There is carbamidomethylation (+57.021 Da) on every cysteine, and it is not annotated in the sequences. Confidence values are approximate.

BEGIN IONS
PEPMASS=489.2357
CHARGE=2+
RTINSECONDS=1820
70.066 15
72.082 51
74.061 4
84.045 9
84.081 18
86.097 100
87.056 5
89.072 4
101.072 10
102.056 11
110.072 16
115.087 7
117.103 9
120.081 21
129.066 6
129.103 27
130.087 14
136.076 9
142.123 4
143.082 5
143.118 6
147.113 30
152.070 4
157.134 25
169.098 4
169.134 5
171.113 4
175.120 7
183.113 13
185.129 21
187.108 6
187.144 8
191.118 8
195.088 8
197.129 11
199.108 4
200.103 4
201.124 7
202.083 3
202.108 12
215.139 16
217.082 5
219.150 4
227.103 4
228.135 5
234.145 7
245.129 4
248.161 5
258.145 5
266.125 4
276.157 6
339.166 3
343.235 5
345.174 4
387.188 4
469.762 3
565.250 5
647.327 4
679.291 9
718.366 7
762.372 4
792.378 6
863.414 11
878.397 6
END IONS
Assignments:
y1	147.113
y2	276.157
y5	647.327
y6	718.366
y7	878.397
y1-H2O	129.103
y1-NH3	130.087
y2-H2O	258.145
y3-H2O	387.188
immonium V	72.082
immonium E-H2O	84.045
immonium K-NH3	84.081
immonium L/I	86.097
immonium E	102.056
Peptide: VCALEEEK (98%)
Modifications: only the fixed ones | Formula: C40H68N10O16S | Calculated monoisotopic mass: 976.4535 Da | Precursor error: +3.4 ppm | Intensity explained: 43% | Cleavages seen: 5 of 7 | Protein: Troponin I 3 (tni-3, Q9XUN9)
Further peaks fit a co-eluting peptide: IALNSDESK, charge 2, m/z 488.75; its peaks: b2 185.129, y2 234.145, y5 565.250, y6 679.291, y7 792.378, y8 863.414

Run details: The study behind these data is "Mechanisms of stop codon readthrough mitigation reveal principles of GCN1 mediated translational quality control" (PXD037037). Organisms in this study: Caenorhabditis elegans and Homo sapiens. Proteolysis: trypsin. The spectra come from Q Exactive HF, and fragmentation was by HCD.